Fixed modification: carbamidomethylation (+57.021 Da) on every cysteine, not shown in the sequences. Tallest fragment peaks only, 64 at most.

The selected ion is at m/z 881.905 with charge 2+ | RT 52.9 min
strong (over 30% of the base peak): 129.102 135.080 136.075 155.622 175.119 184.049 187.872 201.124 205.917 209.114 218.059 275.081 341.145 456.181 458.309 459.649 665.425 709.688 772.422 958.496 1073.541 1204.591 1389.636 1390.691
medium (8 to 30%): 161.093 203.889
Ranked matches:
- GCGVGQMDWAQDLGLR: 99%
Modifications: only the fixed ones
Monoisotopic mass: 1761.7927 Da
Cleavages seen: 9 of 15
Protein: 182 kDa tankyrase-1-binding protein (Tnks1bp1, P58871)
Position in protein: 1326-1341
Taxon: Mus musculus
Measured neutral mass: 1761.795 Da
Explained peaks:
175.119: y1
218.059: b2
275.081: b3
458.309: y4
772.422: y7
958.496: y8
1073.541: y9
1204.591: y10
1389.636: y12

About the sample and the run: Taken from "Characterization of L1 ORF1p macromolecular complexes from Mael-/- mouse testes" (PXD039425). Organism(s): Mus musculus. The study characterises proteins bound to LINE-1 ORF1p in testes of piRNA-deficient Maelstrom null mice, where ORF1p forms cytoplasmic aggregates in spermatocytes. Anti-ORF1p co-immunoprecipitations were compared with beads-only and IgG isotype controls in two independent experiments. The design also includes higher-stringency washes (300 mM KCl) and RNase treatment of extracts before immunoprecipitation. Experimental condition: strain: C57BL/6; material: testis extract; genotype: Mael knockout; time: 3 months of age; treatment: anti-ORF1p immunoprecipitation; rnase treatment: RNase A, T1 and I. Proteins were cut into peptides with trypsin. Note that the data were acquired on Q Exactive with HCD fragmentation.